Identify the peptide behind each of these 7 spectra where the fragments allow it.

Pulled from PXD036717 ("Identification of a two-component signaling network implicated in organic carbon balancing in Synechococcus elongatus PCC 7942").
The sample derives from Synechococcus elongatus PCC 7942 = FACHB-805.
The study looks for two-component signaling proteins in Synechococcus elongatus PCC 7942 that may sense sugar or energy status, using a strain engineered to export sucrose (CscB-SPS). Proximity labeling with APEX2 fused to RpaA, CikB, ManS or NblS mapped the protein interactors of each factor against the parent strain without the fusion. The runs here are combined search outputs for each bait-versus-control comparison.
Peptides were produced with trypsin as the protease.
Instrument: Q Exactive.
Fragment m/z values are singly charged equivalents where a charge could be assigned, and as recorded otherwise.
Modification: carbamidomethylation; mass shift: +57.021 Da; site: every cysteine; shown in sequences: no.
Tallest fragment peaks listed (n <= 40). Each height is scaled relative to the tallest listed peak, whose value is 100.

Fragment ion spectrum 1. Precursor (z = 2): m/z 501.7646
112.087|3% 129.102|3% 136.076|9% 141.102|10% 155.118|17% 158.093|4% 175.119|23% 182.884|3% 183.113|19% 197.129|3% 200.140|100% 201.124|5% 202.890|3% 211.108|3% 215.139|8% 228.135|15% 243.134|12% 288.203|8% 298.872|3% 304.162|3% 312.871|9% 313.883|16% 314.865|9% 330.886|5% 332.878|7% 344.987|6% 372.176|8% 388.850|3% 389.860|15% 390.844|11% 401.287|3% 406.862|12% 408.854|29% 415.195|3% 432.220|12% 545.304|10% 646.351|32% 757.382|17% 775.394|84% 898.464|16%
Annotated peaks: 175.119 y(1) +R; 304.162 y(2) +Q[Deamidated]; 432.220 y(3) +Q; 545.304 y(4) +I; 646.351 y(5) +T; 775.394 y(6) +E; 228.135 b(2) +NI; 158.093 y(1)-NH3; 415.195 y(3)-NH3; 757.382 y(6)-H2O; 211.108 b(2)-NH3; 200.140 a(2); 197.129 int. TI-H2O; 215.139 int. TI; 243.134 int. IE; 112.087 immonium R-NH3
Plausible peptides:
  NIETIQQ[Deamidated]R (confidence 95%)
Share of listed intensity explained: 59%

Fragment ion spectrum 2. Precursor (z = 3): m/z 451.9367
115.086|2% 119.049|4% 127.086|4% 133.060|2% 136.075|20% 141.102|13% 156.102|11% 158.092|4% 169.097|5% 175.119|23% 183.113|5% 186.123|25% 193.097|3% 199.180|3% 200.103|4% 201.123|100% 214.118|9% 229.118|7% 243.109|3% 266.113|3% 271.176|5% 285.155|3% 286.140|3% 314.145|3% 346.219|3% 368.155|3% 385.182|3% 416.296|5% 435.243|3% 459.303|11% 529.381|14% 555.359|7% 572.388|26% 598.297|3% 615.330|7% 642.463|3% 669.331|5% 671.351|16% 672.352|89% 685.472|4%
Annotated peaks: 175.119 y(1) +R; 346.219 y(2) +K[Carbamyl]; 459.303 y(3) +L; 572.388 y(4) +L; 685.472 y(5) +I; 214.118 b(2) +NV; 285.155 b(3) +A; 598.297 b(7); 669.331 b(8) +A; 158.092 y(1)-NH3; 555.359 y(4)-NH3; 186.123 a(2); 200.103 int. AAG; 243.109 int. GAN; 314.145 int. AGAN
Plausible peptides:
  NVAAGANAILLK[Carbamyl]R (confidence 90%)
Share of listed intensity explained: 29%

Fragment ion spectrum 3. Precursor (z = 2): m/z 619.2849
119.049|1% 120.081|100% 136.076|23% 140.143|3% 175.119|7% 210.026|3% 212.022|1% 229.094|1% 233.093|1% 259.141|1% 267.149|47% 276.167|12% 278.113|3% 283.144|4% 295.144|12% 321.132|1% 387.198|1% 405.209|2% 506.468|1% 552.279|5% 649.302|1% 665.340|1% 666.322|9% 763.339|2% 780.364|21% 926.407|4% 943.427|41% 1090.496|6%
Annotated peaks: 175.119 y(1) +R; 276.167 y(2) +T; 405.209 y(3) +Q[Deamidated]; 552.279 y(4) +F; 666.322 y(5) +N; 780.364 y(6) +N; 943.427 y(7) +Y; 1090.496 y(8) +F; 295.144 b(2) +FF; 259.141 y(2)-NH3; 387.198 y(3)-H2O; 763.339 y(6)-NH3; 926.407 y(7)-NH3; 267.149 a(2); 229.094 int. NN; 278.113 int. YN; 120.081 immonium F; 136.076 immonium Y
Plausible peptides:
  FFYNNFQ[Deamidated]TR (confidence 99%)
Share of listed intensity explained: 94%

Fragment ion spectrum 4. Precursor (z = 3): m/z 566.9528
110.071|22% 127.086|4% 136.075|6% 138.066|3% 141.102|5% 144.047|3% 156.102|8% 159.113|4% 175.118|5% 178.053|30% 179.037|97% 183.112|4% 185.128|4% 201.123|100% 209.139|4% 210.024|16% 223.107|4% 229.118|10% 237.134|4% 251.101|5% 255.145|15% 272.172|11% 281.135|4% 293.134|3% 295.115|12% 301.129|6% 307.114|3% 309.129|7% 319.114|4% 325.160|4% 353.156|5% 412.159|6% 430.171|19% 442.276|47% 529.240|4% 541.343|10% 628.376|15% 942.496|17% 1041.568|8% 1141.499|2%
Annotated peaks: 175.118 y(1) +R; 272.172 y(2) +P; 442.276 y(4) +GL; 541.343 y(5) +V; 628.376 y(6) +S; 942.496 y(9) +GQ[Deamidated]Q; 1041.568 y(10) +V; 229.118 b(2) +DI; 255.145 y(2)-NH3; 201.123 a(2); 209.139 int. HV-CO; 237.134 int. HV; 301.129 int. YH; 412.159 int. EYH-H2O; 430.171 int. EYH; 529.240 int. EYHV; 110.071 immonium H; 136.075 immonium Y
Plausible peptides:
  DIEYHVGQ[Deamidated]QSVGLPR (confidence 55%)
  DIEYHVGQQ[Deamidated]SVGLPR (confidence 45%)
These differ only in where the modification sits.

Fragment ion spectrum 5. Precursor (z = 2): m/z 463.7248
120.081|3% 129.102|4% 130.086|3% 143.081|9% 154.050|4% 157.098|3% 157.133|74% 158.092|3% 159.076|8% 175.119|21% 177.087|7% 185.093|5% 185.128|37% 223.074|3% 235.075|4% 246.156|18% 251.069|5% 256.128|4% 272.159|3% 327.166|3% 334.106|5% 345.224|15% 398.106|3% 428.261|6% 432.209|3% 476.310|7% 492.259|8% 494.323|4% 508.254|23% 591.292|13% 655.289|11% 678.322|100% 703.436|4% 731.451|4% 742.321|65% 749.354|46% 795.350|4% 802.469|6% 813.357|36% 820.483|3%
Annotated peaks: 175.119 y(1) +R; 246.156 y(2) +A; 345.224 y(3) +V; 508.254 y(4) +M[Dioxidation]; 655.289 y(5) +M[Oxidation]; 742.321 y(6) +S; 813.357 y(7) +A; 185.128 b(2) +LA; 272.159 b(3) +S; 158.092 y(1)-NH3; 591.292 y(5)-CH4SO; 678.322 y(6)-CH4SO; 795.350 y(7)-H2O; 157.133 a(2); 159.076 int. AS; 235.075 int. SM[Oxidation]; 398.106 int. SM[Oxidation]M[Dioxidation]
Plausible peptides:
  LASM[Oxidation]M[Dioxidation]VAR (confidence 90%)
Share of listed intensity explained: 75%

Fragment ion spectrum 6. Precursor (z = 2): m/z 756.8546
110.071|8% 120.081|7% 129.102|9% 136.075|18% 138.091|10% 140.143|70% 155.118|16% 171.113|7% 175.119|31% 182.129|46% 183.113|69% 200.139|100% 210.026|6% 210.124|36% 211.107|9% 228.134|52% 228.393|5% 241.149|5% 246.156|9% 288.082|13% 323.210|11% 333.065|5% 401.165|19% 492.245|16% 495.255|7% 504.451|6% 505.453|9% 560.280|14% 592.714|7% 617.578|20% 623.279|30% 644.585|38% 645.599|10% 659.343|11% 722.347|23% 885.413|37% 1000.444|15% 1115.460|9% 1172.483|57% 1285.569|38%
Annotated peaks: 175.119 y(1) +R; 492.245 y(4) +STE; 623.279 y(5) +M; 722.347 y(6) +V; 885.413 y(7) +Y; 1000.444 y(8) +D; 1115.460 y(9) +N[Deamidated]; 1172.483 y(10) +G; 1285.569 y(11) +L; 228.134 b(2) +QV; 210.124 b(2)-H2O; 211.107 b(2)-NH3; 323.210 b(3)-H2O; 495.255 b(5)-H2O; 200.139 a(2); 171.113 int. LG; 288.082 int. GN[Deamidated]D; 401.165 int. LGN[Deamidated]D; 136.075 immonium Y
Plausible peptides:
  QVLGN[Deamidated]DYVMSTER (confidence 99%)
Share of listed intensity explained: 58%

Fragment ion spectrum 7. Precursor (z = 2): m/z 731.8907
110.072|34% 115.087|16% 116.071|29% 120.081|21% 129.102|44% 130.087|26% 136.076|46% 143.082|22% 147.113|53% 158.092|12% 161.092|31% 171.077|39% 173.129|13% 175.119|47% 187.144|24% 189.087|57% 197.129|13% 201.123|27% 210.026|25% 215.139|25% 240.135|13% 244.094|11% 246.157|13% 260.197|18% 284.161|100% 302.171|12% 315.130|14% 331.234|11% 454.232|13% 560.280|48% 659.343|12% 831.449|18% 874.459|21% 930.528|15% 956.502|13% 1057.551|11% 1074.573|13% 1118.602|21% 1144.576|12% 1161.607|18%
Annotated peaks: 147.113 y(1) +K; 260.197 y(2) +I; 331.234 y(3) +A; 874.459 y(7); 1074.573 y(9) +TV; 1161.607 y(10) +S; 189.087 b(2) +ST; 302.171 b(3) +L; 129.102 y(1)-H2O; 130.087 y(1)-NH3; 956.502 y(8)-NH3; 1057.551 y(9)-NH3; 1144.576 y(10)-NH3; 171.077 b(2)-H2O; 284.161 b(3)-H2O; 161.092 a(2); 173.129 int. LS-CO; 187.144 int. TL-CO; 197.129 int. TL-H2O; 201.123 int. LS; 215.139 int. TL; 244.094 int. NE; 315.130 int. NEA
Plausible peptides:
  STLSTVEK[Carbamyl]NEAIK (confidence 60%)